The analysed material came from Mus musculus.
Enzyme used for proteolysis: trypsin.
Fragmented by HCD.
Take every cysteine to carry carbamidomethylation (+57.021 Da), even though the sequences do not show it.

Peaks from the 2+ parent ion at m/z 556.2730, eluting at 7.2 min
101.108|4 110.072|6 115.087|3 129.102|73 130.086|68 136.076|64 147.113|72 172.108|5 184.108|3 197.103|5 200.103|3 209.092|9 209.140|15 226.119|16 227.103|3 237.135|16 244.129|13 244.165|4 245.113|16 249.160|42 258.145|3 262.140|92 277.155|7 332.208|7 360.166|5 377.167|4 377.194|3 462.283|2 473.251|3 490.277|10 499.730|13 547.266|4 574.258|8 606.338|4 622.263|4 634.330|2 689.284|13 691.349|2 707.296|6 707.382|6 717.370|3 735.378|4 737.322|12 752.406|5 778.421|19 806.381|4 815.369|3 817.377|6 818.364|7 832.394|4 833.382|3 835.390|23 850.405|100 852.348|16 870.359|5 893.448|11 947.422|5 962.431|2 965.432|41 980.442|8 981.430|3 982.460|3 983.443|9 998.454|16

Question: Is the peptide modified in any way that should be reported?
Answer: The answer is no.

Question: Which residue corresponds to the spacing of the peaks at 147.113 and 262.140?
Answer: A residue mass of 115.027, that of aspartate (D), matches the observed gap of 115.027.

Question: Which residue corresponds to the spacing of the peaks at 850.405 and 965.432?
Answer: The gap is 115.027, which matches aspartate (D), residue mass 115.027.

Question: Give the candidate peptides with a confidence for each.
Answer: LYGRGSTDDK
ID confidence: almost certain
Competing matches: nothing close

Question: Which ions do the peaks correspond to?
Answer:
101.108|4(imm(K)) 110.072|6(?) 115.087|3(?) 129.102|73(y1-18) 130.086|68(y1-17) 136.076|64(imm(Y)) 147.113|72(y1) 172.108|5(?) 184.108|3(?) 197.103|5(?) 200.103|3(?) 209.092|9(?) 209.140|15(?) 226.119|16(?) 227.103|3(?) 237.135|16(?) 244.129|13(y2-18) 244.165|4(?) 245.113|16(y2-17) 249.160|42(a2) 258.145|3(?) 262.140|92(y2) 277.155|7(b2) 332.208|7(?) 360.166|5(?) 377.167|4(y3) 377.194|3(int. YGR) 462.283|2(a4) 473.251|3(b4-17) 490.277|10(b4) 499.730|13(y9^2) 547.266|4(precursor-18^2) 574.258|8(?) 606.338|4(a6) 622.263|4(y6) 634.330|2(b6) 689.284|13(?) 691.349|2(?) 707.296|6(?) 707.382|6(a7) 717.370|3(b7-18) 735.378|4(b7) 737.322|12(?) 752.406|5(?) 778.421|19(?) 806.381|4(?) 815.369|3(?) 817.377|6(y8-18) 818.364|7(y8-17) 832.394|4(b8-18) 833.382|3(b8-17) 835.390|23(y8) 850.405|100(b8) 852.348|16(?) 870.359|5(?) 893.448|11(?) 947.422|5(b9-18) 962.431|2(?) 965.432|41(b9) 980.442|8(y9-18) 981.430|3(y9-17) 982.460|3(?) 983.443|9(?) 998.454|16(y9)

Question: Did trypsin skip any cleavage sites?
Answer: Total missed: 1 (after R4).

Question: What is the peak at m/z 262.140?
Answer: m/z 262.140 is identified as y2, representing the last 2 residues (DK), charge 1+.